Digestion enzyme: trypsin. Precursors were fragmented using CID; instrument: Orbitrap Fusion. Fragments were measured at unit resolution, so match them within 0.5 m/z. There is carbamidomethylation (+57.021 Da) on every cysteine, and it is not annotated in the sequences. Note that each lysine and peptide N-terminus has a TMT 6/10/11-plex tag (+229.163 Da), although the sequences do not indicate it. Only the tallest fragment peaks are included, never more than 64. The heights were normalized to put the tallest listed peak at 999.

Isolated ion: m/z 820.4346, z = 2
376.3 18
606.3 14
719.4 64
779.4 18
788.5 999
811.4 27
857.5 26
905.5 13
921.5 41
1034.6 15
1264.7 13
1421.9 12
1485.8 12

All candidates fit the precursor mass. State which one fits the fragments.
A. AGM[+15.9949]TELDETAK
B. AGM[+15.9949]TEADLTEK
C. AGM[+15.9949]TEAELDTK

Answer: B, AGM[+15.9949]TEADLTEK.

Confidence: very strong, 99%
Marked peaks: 376.3 y1 | 719.4 y4 | 788.5 b6-H2O | 811.4 p-H2O++ | 921.5 b7